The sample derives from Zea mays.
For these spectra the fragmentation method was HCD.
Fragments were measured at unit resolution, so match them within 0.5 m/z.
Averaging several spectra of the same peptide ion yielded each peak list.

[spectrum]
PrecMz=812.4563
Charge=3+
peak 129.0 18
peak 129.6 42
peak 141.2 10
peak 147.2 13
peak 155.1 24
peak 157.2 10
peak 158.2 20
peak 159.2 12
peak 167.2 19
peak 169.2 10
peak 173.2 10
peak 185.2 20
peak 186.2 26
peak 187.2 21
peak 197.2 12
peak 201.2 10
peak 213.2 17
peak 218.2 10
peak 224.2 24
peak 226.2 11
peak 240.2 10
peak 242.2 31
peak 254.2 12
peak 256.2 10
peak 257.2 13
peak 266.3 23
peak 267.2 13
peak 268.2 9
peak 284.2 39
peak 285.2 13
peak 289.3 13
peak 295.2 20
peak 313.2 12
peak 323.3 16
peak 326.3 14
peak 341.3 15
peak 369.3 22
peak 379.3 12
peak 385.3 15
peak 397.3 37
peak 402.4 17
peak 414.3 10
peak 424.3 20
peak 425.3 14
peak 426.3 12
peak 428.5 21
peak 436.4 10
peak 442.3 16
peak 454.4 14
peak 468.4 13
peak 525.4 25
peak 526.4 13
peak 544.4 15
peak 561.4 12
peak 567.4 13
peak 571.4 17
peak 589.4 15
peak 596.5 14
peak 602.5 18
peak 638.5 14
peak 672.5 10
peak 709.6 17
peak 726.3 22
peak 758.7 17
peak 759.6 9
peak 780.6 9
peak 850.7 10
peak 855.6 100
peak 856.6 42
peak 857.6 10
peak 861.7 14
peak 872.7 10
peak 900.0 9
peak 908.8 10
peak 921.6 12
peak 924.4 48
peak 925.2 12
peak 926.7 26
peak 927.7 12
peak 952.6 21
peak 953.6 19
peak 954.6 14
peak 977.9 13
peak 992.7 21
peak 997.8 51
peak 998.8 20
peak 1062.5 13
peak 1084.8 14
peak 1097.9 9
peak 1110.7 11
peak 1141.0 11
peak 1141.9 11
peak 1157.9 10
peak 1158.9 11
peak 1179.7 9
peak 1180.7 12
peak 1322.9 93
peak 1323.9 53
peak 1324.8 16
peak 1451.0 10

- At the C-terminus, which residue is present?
  Lysine (K).

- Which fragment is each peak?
  147.2 is y(1), 218.2 is y(2), 289.3 is y(3), 402.4 is y(4), 602.5 is y(6), 758.7 is y(8), 855.6 is y(9), 428.5 is y(9)++, 926.7 is y(10), 1110.7 is y(12), 1322.9 is y(14), 1451.0 is y(15), 924.4 is y(19)++, 1062.5 is y(21)++, 1097.9 is y(22)++, 155.1 is b(2), 242.2 is b(3), 313.2 is b(4), 442.3 is b(5), 589.4 is b(6), 201.2 is y(2)-NH3, 385.3 is y(4)-NH3, 224.2 is b(3)-H2O, 424.3 is b(5)-H2O, 571.4 is b(6)-H2O, 414.3 is a(5), 295.2 is b(4)-H2O or b(6)++, 997.8 is y(20)++ or y(11), 759.6 is y(8) 13C, 856.6 is y(9) 13C, 927.7 is y(10) 13C, 1323.9 is y(14) 13C

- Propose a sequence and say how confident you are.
  GPSAEFPSVLKPDIAAPGVSILAAK (99%)

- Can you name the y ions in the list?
  y1, y2, y3, y4, y6, y8, y9, y10, y12, y14, y15, y19, y21 and y22.

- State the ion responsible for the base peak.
  The ion observed at m/z 855.6 is y(9). It represents the last 9 residues (PGVSILAAK), charge 1+.

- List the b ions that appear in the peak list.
  b2, b3, b4, b5 and b6.